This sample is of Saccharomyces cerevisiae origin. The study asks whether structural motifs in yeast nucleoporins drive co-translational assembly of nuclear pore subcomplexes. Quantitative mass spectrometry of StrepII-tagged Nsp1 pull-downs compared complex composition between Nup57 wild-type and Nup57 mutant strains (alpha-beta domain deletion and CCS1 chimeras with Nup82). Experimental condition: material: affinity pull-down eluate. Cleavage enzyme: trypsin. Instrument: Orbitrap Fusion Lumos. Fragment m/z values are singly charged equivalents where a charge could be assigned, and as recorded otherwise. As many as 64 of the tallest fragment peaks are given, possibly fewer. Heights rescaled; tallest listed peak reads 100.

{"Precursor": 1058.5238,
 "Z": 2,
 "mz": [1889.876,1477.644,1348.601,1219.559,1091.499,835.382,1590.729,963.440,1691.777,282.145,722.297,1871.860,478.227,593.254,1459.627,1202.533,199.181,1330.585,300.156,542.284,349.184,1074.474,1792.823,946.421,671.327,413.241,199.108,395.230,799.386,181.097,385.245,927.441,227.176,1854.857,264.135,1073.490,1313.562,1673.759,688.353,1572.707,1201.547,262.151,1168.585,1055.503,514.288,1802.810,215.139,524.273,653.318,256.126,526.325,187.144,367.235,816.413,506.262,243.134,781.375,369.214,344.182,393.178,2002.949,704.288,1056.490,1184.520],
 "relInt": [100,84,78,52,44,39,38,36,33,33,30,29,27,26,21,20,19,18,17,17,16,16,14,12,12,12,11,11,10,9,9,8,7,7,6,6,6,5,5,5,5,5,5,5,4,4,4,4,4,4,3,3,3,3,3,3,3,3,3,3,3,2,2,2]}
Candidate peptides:
  IIPTTLEEQQQLEDESSR 0.99
PTMs: none
Theoretical neutral mass: 2115.0332 Da
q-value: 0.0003
Measured neutral mass: 2115.033 Da
Order not shown by the fragments: S17-R18
Annotation: 181.097 [int. PT-18], 187.144 [int. TL-28], 199.108 [int. PT], 199.181 [a2], 215.139 [int. TL], 227.176 [b2], 243.134 [int. LE], 262.151 [y2], 282.145 [int. PTT-18], 300.156 [int. PTT], 344.182 [int. TLE], 349.184 [y3], 413.241 [int. IPTT], 478.227 [y4], 526.325 [b5], 542.284 [int. PTTLE], 593.254 [y5], 671.327 [int. PTTLEE], 704.288 [y6-18], 722.297 [y6], 835.382 [y7], 946.421 [y8-17], 963.440 [y8], 1073.490 [y9-18], 1074.474 [y9-17], 1091.499 [y9], 1201.547 [y10-18], 1202.533 [y10-17], 1219.559 [y10], 1330.585 [y11-18], 1348.601 [y11], 1459.627 [y12-18], 1477.644 [y12], 1572.707 [y13-18], 1590.729 [y13], 1673.759 [y14-18], 1691.777 [y14], 1792.823 [y15], 1871.860 [y16-18], 1889.876 [y16], 2002.949 [y17]